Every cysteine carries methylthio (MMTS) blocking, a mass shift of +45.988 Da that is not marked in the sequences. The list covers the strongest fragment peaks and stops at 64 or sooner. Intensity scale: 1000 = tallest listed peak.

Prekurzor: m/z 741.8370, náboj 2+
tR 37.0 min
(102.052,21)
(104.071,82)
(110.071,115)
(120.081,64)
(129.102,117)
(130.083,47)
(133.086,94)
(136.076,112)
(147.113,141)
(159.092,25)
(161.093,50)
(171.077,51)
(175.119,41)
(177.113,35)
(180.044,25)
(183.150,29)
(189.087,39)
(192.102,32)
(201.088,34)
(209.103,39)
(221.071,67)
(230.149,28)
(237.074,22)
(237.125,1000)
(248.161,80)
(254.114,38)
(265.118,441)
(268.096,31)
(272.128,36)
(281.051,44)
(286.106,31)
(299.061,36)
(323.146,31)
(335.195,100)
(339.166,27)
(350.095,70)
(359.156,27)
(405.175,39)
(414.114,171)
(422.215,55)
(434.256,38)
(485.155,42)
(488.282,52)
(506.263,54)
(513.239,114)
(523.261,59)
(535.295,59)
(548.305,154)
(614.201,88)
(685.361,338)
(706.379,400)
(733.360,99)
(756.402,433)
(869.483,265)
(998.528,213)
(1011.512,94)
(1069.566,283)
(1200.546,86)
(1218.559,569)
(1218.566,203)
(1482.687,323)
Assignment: TYCAEIAHNVSTK (confidence 99%)
Calculated mass: 1481.6643 Da
Precursor error: -3.3 ppm
Bond coverage: 11 of 12
Protein match: Large ribosomal subunit protein eL32z (RPL32A, P49211)
Protein positions: 92-104
Species: Arabidopsis thaliana
Residues whose order the peaks leave open: T1-Y2
Assigned peaks: y1 at 147.11; y2 at 248.16; y3 at 335.20; y4 at 434.26; y5 at 548.31; y6 at 685.36; y7 at 756.40; y8 at 869.48; y9 at 998.53; y10 at 1069.57; y10 2+ at 535.30; y11 at 1218.56; b2 at 265.12; b3 at 414.11; b4 at 485.16; b5 at 614.20; y1-H2O at 129.10; y2-H2O at 230.15; y11-H2O at 1200.55; a2 at 237.13; internal-ST-CO at 161.09; internal-ST-H2O at 171.08; internal-ST at 189.09; internal-AE at 201.09; internal-AH at 209.10; internal-AHN at 323.15; internal-AHNV at 422.22; imm(H) at 110.07; imm(Y) at 136.08

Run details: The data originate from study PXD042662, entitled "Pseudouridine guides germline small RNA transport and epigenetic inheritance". The origin of the sample is Arabidopsis thaliana. Sample conditions: extract: anti-GFP immunoprecipitation. The digesting enzyme was trypsin. Spectra from Orbitrap Exploris 480.